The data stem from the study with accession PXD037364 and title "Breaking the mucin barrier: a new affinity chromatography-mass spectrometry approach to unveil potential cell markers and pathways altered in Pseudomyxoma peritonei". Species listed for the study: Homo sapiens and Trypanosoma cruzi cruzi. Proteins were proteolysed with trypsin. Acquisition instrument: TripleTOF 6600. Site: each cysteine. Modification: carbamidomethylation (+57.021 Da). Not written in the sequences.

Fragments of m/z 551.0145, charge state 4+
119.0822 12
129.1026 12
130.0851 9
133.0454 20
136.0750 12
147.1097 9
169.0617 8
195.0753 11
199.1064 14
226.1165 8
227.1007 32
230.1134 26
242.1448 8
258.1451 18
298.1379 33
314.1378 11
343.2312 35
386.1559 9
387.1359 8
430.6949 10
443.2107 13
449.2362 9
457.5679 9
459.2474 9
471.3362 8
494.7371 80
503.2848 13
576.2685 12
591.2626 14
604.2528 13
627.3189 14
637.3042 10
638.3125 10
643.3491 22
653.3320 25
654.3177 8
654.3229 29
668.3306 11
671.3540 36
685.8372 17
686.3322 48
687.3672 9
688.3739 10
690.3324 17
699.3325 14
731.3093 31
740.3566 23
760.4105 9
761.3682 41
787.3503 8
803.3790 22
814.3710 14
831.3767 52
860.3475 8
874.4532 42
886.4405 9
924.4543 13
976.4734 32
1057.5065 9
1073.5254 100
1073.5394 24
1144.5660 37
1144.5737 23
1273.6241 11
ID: NLREGTCPEAPTDECKPVK - very strong, 99%
Monoisotopic mass: 2200.0253 Da | Backbone bonds with an ion: 9 of 18 | Observed mass: 2200.029 Da
Peak labels:
119.0822 12 ?
129.1026 12 y(1)-H2O
130.0851 9 y(1)-NH3
133.0454 20 ?
136.0750 12 ?
147.1097 9 ?
169.0617 8 ?
195.0753 11 ?
199.1064 14 ?
226.1165 8 ?
227.1007 32 ?
230.1134 26 ?
242.1448 8 ?
258.1451 18 ?
298.1379 33 internal PEA
314.1378 11 internal PTD
343.2312 35 y(3)
386.1559 9 ?
387.1359 8 internal CPE
430.6949 10 ?
443.2107 13 ?
449.2362 9 ?
457.5679 9 y(12)³⁺
459.2474 9 ?
471.3362 8 y(4)
494.7371 80 ?
503.2848 13 ?
576.2685 12 ?
591.2626 14 ?
604.2528 13 ?
627.3189 14 ?
637.3042 10 y(11)²⁺
638.3125 10 ?
643.3491 22 a(6)
653.3320 25 b(6)-H2O
654.3177 8 ?
654.3229 29 b(6)-NH3
668.3306 11 ?
671.3540 36 b(6)
685.8372 17 y(12)²⁺
686.3322 48 ?
687.3672 9 ?
688.3739 10 ?
690.3324 17 ?
699.3325 14 ?
731.3093 31 internal PTDECK
740.3566 23 ?
760.4105 9 y(6)
761.3682 41 ?
787.3503 8 ?
803.3790 22 a(7)
814.3710 14 ?
831.3767 52 b(7)
860.3475 8 ?
874.4532 42 ?
886.4405 9 ?
924.4543 13 ?
976.4734 32 y(8)
1057.5065 9 ?
1073.5254 100 y(9)
1073.5394 24 ?
1144.5660 37 y(10)
1144.5737 23 ?
1273.6241 11 y(11)